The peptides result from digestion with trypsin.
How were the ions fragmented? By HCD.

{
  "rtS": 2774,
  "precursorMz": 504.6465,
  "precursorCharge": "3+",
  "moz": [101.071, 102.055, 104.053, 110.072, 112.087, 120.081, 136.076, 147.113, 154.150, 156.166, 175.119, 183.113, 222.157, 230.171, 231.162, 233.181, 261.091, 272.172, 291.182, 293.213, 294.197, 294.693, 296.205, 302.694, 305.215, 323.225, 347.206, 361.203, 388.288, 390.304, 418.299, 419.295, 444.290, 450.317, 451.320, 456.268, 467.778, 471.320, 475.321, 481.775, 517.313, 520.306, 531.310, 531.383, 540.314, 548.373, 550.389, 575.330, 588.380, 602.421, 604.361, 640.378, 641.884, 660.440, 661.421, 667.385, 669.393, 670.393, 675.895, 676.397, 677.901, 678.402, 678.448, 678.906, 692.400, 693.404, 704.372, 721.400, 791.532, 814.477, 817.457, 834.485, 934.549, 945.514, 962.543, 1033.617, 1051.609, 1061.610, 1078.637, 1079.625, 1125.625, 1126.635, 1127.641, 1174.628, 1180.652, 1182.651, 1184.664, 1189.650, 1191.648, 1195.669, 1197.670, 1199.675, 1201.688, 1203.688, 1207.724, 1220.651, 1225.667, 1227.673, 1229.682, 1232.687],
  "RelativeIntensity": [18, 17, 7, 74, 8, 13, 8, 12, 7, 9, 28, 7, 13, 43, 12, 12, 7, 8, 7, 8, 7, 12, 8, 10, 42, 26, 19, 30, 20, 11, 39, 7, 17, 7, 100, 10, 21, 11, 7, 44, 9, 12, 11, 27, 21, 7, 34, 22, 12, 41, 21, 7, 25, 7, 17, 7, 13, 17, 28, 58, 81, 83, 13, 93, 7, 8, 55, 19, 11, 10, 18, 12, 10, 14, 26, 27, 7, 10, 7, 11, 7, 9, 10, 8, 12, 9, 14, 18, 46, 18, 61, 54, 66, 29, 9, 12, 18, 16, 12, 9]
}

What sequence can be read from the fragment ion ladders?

A precursor at m/z 504.6465 with charge 3+ means a neutral mass of 1510.918 Da.

y series, read from the C-terminus, starting from water plus a proton (19.018):
y1 451.320: +432.302 = K(+304.21)
y2 550.389: +99.069 = V
y3 678.448: +128.059 = Q
y4 791.532: +113.084 = L/I
y6 1051.609: +260.077 = maybe E + M; order not shown
Gap between the last y ion and the whole peptide (MH+): 460.32 = R with the terminal +304.21

With a proton (1.007) as the starting point, the b ladder from the N-terminus reads:
b ion 721.400: +720.393 = a stretch of undetermined residues
b ion 834.485: +113.085 = L/I
b ion 962.543: +128.058 = Q
b ion 1061.610: +99.067 = V
From the last b ion up to MH+ less water: 432.30 = K(+304.21)

Together the steps give (tmtpro)-R(260.077 Da)LQVK(tmtpro), with each open stretch written as its mass. Each L may be isoleucine.

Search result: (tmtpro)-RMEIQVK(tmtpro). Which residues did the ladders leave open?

260.077 = ME (calculated 260.083)
Calculated mass 1510.915 Da; observed 1510.918 Da.

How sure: almost certain
Assignments: 101.071 = imm. Q | 102.055 = imm. E | 104.053 = imm. M | 112.087 = imm. R-NH3 | 231.162 = b1^2+ | 305.215 = cleaved tag | 361.203 = b3^2+ | 451.320 = y1 | 481.775 = b5^2+ | 531.310 = b6^2+ | 550.389 = y2 | 575.330 = b2-NH3 | 660.440 = y3-H2O | 661.421 = y3-NH3 | 678.448 = y3 | 693.404 = a3 | 704.372 = b3-NH3 | 721.400 = b3 | 791.532 = y4 | 817.457 = b4-NH3 | 834.485 = b4 | 934.549 = a5 | 945.514 = b5-NH3 | 962.543 = b5 | 1033.617 = a6 | 1051.609 = y6 | 1061.610 = b6